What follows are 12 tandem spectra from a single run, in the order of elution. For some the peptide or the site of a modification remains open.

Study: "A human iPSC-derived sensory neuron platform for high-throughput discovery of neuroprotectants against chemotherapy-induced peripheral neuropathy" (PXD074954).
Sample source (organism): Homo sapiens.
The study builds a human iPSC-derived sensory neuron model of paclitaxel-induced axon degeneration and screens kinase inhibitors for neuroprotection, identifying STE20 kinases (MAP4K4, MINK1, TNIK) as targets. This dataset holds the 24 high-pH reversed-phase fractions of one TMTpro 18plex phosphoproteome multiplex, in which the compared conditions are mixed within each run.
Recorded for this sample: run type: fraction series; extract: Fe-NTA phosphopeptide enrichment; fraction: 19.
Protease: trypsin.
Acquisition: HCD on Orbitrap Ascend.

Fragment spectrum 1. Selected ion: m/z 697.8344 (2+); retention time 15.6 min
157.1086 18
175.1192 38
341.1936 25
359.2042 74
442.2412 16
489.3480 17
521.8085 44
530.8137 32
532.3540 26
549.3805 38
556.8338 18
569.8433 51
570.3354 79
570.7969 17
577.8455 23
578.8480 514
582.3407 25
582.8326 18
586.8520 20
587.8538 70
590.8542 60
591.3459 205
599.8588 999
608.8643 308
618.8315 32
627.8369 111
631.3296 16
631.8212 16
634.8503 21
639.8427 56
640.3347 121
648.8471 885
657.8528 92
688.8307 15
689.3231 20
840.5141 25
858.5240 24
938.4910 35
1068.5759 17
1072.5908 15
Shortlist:
1) (+304.21)-ARS(+79.97)RT(+79.97)PSR	90%
2) (+304.21)-ARS(+79.97)RTPS(+79.97)R	5%
Protein: Protein SON (SON, P18583); Organism: Homo sapiens
Ions assigned under the best match:
ion	m/z
y1-H2O	157.1086
y1	175.1192
y3-H2O	341.1936
y3	359.2042
y4-H3PO4	442.2412
b2	532.3540
parent-H3PO4^2	648.8471
parent-H2O^2	688.8307
parent-NH3^2	689.3231
b5-H3PO4	938.4910

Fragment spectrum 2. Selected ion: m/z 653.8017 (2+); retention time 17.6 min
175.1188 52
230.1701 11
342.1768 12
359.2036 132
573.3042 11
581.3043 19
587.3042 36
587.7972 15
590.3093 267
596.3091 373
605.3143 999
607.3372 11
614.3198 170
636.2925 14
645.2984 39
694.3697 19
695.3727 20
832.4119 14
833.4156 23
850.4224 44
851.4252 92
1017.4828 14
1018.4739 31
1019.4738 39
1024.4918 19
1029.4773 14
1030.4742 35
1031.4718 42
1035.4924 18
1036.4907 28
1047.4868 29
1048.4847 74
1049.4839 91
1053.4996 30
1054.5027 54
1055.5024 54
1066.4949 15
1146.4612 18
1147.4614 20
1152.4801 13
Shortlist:
1) (+304.21)-GGSTSSS(+79.97)PSR	80%
2) (+304.21)-GGSTSS(+79.97)SPSR	10%
Protein: Delta(14)-sterol reductase LBR (LBR, Q14739); Organism: Homo sapiens
Ions assigned under the best match:
ion	m/z
y1	175.1188
y3-NH3	342.1768
y3	359.2036
b4	607.3372
parent-NH3^2	645.2984
b5	694.3697
b7-H3PO4	850.4224

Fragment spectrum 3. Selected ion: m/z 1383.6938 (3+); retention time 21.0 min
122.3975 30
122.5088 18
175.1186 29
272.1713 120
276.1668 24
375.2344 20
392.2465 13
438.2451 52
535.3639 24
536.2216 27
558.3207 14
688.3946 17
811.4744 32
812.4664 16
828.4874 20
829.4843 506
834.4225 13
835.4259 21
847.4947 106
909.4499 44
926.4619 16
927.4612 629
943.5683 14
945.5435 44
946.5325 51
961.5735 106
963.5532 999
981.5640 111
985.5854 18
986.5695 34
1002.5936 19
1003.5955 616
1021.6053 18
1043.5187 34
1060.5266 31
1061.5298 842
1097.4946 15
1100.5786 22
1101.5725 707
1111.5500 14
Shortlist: unassigned

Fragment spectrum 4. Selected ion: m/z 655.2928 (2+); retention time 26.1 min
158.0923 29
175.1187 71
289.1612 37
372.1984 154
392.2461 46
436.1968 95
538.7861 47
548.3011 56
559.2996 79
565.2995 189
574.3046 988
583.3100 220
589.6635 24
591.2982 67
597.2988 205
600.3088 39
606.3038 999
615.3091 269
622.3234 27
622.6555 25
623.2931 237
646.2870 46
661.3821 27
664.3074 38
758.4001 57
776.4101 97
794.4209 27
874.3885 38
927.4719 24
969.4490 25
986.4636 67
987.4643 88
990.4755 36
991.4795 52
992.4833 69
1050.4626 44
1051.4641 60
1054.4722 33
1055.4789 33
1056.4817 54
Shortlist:
1) (+304.21)-SSS(+79.97)LDM(+15.99)NR	60%
2) (+304.21)-SS(+79.97)SLDM(+15.99)NR	35%
Protein: RalBP1-associated Eps domain-containing protein 1 (REPS1, Q96D71); Organism: Homo sapiens
Ions assigned under the best match:
ion	m/z
y1-NH3	158.0923
y1	175.1187
y2	289.1612
y3-CH4SO	372.1984
b1	392.2461
y3	436.1968
b3-H3PO4	548.3011
y5-CH4SO	600.3088
parent-H3PO4^2	606.3038
parent-CH4SO^2	623.2931
b4-H3PO4	661.3821
y5	664.3074
b5-H3PO4	776.4101
b5	874.3885

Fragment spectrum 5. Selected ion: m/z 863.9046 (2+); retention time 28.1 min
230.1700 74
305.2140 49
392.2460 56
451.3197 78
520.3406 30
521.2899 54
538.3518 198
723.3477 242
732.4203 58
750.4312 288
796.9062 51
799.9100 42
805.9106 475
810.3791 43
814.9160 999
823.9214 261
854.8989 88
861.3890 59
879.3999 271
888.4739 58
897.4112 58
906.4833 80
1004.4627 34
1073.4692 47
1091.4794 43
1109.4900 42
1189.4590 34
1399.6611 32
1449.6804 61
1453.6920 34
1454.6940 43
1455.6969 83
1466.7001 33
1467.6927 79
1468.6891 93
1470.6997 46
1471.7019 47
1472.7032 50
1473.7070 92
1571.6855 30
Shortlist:
1) (+304.21)-SESDSS(+79.97)PDSK(+304.21)	99%
Protein: Serine/arginine repetitive matrix protein 2 (SRRM2, Q9UQ35); Organism: Homo sapiens
Ions assigned:
ion	m/z
whole tag	305.2140
b1	392.2460
y1	451.3197
y2-H2O	520.3406
b2	521.2899
y2	538.3518
b4	723.3477
y4-H2O	732.4203
y4	750.4312
b5	810.3791
parent-H3PO4^2	814.9160
parent-H2O^2	854.8989
b6-H3PO4	879.3999
y6-H3PO4	906.4833
y6	1004.4627
b8-H3PO4	1091.4794
b8	1189.4590

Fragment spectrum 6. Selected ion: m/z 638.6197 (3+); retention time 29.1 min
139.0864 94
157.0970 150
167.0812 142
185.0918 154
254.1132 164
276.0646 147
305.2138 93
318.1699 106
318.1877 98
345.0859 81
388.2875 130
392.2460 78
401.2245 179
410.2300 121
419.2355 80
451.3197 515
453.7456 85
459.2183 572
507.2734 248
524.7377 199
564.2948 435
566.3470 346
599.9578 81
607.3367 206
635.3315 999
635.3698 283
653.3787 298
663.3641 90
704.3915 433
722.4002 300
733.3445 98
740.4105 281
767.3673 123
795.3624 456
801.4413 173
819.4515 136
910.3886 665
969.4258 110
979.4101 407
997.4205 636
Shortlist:
1) (+304.21)-SDGAC(+57.02)DSPSS(+79.97)DK(+304.21)	75%
2) (+304.21)-SDGAC(+57.02)DSPS(+79.97)SDK(+304.21)	20%
Protein: Tyrosine-protein kinase BAZ1B (BAZ1B, Q9UIG0); Organism: Homo sapiens
Ions assigned under the best match:
ion	m/z
internal-SP-CO	157.0970
internal-SP-H2O	167.0812
internal-SP	185.0918
internal-C(+57.02)D	276.0646
whole tag	305.2138
y3-H3PO4^2	318.1877
b1	392.2460
y5-H3PO4^2	410.2300
y1	451.3197
y6-H3PO4^2	453.7456
y5^2	459.2183
b2	507.2734
b3	564.2948
y2	566.3470
a4	607.3367
b4	635.3315
y3-H3PO4	635.3698
y4-H3PO4	722.4002
y3	733.3445
a5	767.3673
b5	795.3624
y5-H3PO4	819.4515
b6	910.3886
a7	969.4258
b7-H2O	979.4101
b7	997.4205

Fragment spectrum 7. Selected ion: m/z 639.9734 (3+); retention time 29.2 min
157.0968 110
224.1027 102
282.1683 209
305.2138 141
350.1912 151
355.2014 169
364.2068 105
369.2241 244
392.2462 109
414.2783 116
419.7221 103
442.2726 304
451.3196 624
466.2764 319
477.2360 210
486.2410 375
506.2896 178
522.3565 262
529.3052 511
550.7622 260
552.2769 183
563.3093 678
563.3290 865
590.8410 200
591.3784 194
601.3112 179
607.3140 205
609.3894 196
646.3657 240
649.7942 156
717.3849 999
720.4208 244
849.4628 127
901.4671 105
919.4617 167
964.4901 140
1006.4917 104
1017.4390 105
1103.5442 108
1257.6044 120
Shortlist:
1) (+304.21)-SGGGPGPSGSET(+79.97)PPPPR	98%
Protein: Inositol-trisphosphate 3-kinase B (ITPKB, P27987); Organism: Homo sapiens
Ions assigned:
ion	m/z
y5^2	282.1683
whole tag	305.2138
y3	369.2241
b1	392.2462
y4	466.2764
b3	506.2896
y11-H3PO4^2	552.2769
b4	563.3093
y5	563.3290
parent-H3PO4^3	607.3140
y6-H3PO4	646.3657
b6	717.3849
b8	901.4671
y9-H3PO4	919.4617
y10-H3PO4	1006.4917
y9	1017.4390
y11-H3PO4	1103.5442
b12-H3PO4	1257.6044

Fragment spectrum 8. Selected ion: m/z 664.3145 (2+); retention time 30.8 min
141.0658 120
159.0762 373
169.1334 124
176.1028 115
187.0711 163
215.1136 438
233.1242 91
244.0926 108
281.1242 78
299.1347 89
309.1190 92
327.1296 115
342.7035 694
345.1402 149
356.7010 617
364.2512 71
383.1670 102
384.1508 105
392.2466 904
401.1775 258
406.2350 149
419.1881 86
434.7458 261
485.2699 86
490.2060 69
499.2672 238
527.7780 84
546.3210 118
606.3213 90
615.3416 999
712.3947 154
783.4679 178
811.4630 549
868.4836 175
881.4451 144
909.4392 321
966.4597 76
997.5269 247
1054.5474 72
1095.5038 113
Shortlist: unassigned

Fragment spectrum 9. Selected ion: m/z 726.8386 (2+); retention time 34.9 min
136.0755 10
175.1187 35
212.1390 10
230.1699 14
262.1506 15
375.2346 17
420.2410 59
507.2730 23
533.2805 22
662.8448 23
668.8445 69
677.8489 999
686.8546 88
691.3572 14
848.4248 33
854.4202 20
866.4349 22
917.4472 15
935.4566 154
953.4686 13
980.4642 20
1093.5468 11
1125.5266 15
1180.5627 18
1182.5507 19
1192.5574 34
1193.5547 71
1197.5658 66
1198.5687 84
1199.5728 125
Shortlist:
1) (+304.21)-DSPSYGS(+79.97)LSR	99%
Protein: Splicing regulator ARVCF (ARVCF, O00192); Organism: Homo sapiens
Ions assigned:
ion	m/z
imm(Y)	136.0755
y1	175.1187
y2	262.1506
y3	375.2346
b1	420.2410
b2	507.2730
parent-H3PO4^2	677.8489
b4	691.3572
y8-H3PO4	848.4248
b5	854.4202
y9-H3PO4	935.4566
b7-H3PO4	980.4642
b8-H3PO4	1093.5468

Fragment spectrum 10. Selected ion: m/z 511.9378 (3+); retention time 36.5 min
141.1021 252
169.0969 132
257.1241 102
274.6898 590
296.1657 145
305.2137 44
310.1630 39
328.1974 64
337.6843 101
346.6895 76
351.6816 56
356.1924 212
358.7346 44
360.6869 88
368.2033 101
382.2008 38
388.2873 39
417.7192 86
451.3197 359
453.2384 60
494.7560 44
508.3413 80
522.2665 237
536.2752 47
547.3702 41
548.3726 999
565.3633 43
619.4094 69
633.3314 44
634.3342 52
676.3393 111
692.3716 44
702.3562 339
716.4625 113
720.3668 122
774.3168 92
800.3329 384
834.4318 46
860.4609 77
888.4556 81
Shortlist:
1) (+304.21)-M(+15.99)NGPVS(+79.97)PK(+304.21)	45%
Ions assigned:
ion	m/z
y2^2	274.6898
whole tag	305.2137
y4-H3PO4^2	358.7346
y1	451.3197
y2	548.3726
a4	692.3716
b4-H2O	702.3562
y4-H3PO4	716.4625
b4	720.3668
b6-H3PO4	888.4556

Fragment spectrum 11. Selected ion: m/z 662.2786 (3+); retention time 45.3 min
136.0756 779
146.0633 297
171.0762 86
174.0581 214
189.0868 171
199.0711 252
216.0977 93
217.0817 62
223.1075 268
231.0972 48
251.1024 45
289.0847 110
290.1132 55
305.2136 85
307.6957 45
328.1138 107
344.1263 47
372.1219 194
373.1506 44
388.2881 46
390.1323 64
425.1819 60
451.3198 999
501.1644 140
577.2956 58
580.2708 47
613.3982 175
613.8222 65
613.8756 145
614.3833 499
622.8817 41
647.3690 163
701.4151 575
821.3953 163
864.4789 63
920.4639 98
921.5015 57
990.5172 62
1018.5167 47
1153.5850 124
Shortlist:
1) (+42.01)-MDTESQYS(+79.97)GYSYK(+304.21)	98%
Protein: Vang-like protein 2 (VANGL2, Q9ULK5); Organism: Homo sapiens
Ions assigned:
ion	m/z
imm(Y)	136.0756
a1	146.0633
b1	174.0581
internal-DT-CO	189.0868
internal-DT-H2O	199.0711
internal-SQ	216.0977
internal-DT	217.0817
internal-YS-CO	223.1075
internal-TE	231.0972
internal-YS	251.1024
b2	289.0847
whole tag	305.2136
y2^2	307.6957
b3-H2O	372.1219
b3	390.1323
y1	451.3198
b4-H2O	501.1644
y7-H3PO4^2	577.2956
y2	614.3833
y3	701.4151
y4	864.4789
y5	921.5015
y6-H3PO4	990.5172
y7-H3PO4	1153.5850

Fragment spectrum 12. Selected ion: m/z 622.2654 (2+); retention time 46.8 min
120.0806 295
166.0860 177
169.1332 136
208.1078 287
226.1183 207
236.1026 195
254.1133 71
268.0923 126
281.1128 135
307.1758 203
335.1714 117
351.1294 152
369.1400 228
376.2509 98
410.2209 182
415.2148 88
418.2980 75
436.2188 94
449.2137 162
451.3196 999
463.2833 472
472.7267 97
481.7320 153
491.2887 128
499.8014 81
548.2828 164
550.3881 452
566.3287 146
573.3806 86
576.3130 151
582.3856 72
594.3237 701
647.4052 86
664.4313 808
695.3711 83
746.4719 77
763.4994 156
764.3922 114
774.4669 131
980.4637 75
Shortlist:
1) (+304.21)-ASMTS(+79.97)TDF	75%
2) (+304.21)-ASMTST(+79.97)DF	20%
Protein: Palmitoyl thioesterase CPT1C (CPT1C, Q8TCG5); Organism: Homo sapiens
Ions assigned under the best match:
ion	m/z
imm(F)	120.0806
y1	166.0860
y2	281.1128
b1	376.2509
b2	463.2833
a3	566.3287
b3-H2O	576.3130
b3	594.3237
b4	695.3711
b5-H3PO4	764.3922
b7-H3PO4	980.4637